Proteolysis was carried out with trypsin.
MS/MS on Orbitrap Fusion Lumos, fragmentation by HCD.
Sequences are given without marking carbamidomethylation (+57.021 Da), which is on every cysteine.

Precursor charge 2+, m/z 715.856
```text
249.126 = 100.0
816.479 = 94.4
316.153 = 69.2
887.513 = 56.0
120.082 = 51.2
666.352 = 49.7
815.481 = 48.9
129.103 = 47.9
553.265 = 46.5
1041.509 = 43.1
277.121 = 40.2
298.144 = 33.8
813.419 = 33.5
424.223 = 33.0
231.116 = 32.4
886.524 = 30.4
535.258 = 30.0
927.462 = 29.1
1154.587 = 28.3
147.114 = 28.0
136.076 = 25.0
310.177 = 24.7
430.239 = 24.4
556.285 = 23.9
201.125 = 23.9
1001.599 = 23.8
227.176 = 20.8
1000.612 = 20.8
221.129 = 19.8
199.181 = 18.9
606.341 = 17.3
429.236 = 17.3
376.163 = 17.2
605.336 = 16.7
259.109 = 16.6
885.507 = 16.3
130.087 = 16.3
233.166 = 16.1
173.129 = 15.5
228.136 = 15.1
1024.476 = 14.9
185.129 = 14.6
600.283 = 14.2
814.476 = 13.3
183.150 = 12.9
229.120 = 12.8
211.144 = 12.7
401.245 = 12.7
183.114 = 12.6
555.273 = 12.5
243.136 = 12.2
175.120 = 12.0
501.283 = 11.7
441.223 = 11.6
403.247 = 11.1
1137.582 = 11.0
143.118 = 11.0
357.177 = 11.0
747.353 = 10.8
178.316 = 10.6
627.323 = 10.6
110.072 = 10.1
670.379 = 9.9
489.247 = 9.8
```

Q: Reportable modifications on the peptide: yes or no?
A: None.

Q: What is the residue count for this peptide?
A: Length: 11 residues.

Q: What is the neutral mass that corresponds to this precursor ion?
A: By the relation M = (m/z − 1.00728) × 2, M is 1429.697 Da.

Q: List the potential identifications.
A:
* EFLNNFIENYK, probability 0.99

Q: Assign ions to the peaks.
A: 147.114: y1 | 310.177: y2 | 424.223: y3 | 553.265: y4 | 666.352: y5 | 813.419: y6 | 927.462: y7 | 1041.509: y8 | 1154.587: y9 | 277.121: b2 | 129.103: y1-H2O | 130.087: y1-NH3 | 535.258: y4-H2O | 1024.476: y8-NH3 | 259.109: b2-H2O | 600.283: b5-H2O | 747.353: b6-H2O | 249.126: a2 | 357.177: internal-IEN | 376.163: internal-NNF | 489.247: internal-FLNN | 120.082: immonium F | 136.076: immonium Y